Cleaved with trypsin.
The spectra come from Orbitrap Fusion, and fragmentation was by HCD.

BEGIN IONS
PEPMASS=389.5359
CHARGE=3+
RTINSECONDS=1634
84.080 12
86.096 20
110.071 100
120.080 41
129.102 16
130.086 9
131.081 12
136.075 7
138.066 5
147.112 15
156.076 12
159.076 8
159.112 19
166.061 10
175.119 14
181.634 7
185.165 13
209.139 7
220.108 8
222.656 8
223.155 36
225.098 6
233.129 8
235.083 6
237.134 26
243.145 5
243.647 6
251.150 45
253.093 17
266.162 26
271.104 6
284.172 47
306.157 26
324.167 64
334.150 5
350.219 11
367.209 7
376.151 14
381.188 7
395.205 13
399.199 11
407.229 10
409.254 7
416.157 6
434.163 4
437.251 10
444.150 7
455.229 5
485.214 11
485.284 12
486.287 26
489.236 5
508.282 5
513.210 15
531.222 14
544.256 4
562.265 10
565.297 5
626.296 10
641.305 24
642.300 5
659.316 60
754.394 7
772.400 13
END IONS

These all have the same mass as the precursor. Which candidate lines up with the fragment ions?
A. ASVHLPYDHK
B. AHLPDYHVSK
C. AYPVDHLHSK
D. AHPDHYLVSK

A

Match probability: 0.99
Peak assignments: {"y1": 147.112, "y2": 284.172, "y3": 399.199, "y4": 562.265, "y5": 659.316, "y6": 772.400, "y7 2+": 455.229, "b2": 159.076, "b4": 395.205, "b5": 508.282, "y1-H2O": 129.102, "y1-NH3": 130.086, "y2-H2O": 266.162, "y3-H2O": 381.188, "y4-H2O": 544.256, "y5-H2O": 641.305, "y5-NH3": 642.300, "y6-H2O": 754.394, "a2": 131.081, "a4": 367.209, "int(SVH-H2O)": 306.157, "int(SVH)": 324.167, "int(VHL)": 350.219, "int(PYD)": 376.151, "int(YDH)": 416.157, "int(SVHL)": 437.251, "int(LPYD)": 489.236, "int(PYDH)": 513.210, "Imm-K-NH3": 84.080, "Imm-L/I": 86.096, "Imm-H": 110.071, "Imm-Y": 136.075}